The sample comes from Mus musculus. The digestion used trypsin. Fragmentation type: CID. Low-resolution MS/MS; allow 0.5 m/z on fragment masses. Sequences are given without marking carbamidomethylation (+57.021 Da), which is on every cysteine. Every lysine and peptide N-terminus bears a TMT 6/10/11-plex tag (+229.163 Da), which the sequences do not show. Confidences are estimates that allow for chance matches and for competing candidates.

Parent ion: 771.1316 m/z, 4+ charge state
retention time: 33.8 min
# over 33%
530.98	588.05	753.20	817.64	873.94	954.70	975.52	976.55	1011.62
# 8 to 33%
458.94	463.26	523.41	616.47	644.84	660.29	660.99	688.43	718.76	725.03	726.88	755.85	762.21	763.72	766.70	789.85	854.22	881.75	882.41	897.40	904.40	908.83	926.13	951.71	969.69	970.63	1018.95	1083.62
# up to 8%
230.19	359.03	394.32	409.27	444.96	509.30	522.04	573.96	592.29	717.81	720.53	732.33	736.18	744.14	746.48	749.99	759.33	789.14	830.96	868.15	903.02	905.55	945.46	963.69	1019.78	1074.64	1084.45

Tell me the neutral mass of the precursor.
The m/z less the proton mass (1.00728), all multiplied by 4, is 3080.497 Da.

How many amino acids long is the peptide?
The peptide is 22 residues long.

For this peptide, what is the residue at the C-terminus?
Lysine [K].

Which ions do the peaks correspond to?
394.32 -> b3^2, 409.27 -> y5^2, 458.94 -> b4^2, 463.26 -> y2, 523.41 -> b5^2, 530.98 -> y7^2, 588.05 -> b6^2, 592.29 -> y3, 616.47 -> b7^2, 644.84 -> b8^2, 660.29 -> y10^2, 688.43 -> a2 or b9^2, 720.53 -> y4, 725.03 -> y11^2, 726.88 -> b16^3, 753.20 -> b10^2, 755.85 -> b17^3, 766.70 -> parent-18^4, 789.85 -> y12^2 or y20^3, 817.64 -> b11^2 or y5, 854.22 -> y13^2, 873.94 -> b20^3, 882.41 -> b12^2, 897.40 -> y14^2, 904.40 -> y6, 905.55 -> y6 isotope, 908.83 -> y21^3, 926.13 -> y15^2, 954.70 -> y16^2, 1011.62 -> b15^2, 1018.95 -> y17^2, 1083.62 -> y18^2

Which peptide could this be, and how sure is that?
EKAEEEGGSEEEGSDRSPQESK, 0.99

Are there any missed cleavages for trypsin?
missed=2; after K2 and R16.

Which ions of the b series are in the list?
b3, b4, b5, b6, b7, b8, b10, b12, b15, b16, b17 and b20.